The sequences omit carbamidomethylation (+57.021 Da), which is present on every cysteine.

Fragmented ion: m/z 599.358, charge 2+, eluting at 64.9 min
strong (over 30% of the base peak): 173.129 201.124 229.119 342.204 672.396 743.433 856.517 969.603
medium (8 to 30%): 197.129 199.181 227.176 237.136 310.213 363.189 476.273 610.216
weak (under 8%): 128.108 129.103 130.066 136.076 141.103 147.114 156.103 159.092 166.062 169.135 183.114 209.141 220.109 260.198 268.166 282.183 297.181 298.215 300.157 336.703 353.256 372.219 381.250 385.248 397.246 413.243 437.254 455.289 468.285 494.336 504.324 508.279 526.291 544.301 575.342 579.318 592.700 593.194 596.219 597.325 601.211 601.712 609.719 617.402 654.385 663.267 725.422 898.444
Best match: DILLAPVISEK
Conf.: very high, 99%
PTMs: none
Calculated monoisotopic mass: 1196.7016 Da
Share of listed intensity explained: 79%
Cleavages seen: 8 of 10
Measured neutral mass: 1196.701 Da
What each peak is:
- y1-H2O+, 129.103
- y1+, 147.114
- PV-CO internal, 169.135
- PV internal, 197.129
- IL-CO internal, 199.181
- a2+, 201.124
- IL internal, 227.176
- b2+, 229.119
- APV internal, 268.166
- LAP internal, 282.183
- LLA internal, 298.215
- PVI internal, 310.213
- y6++, 336.703
- b3+, 342.204
- y3+, 363.189
- y7++, 372.219
- LAPV internal, 381.250
- PVIS internal, 397.246
- b4+, 455.289
- y4+, 476.273
- PVISE internal, 526.291
- y5+, 575.342
- y6-H2O+, 654.385
- y6+, 672.396
- y7-H2O+, 725.422
- y7+, 743.433
- y8+, 856.517
- y9+, 969.603

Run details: Enzyme: trypsin. For these measurements the instrument was Q Exactive and fragmentation was done by HCD.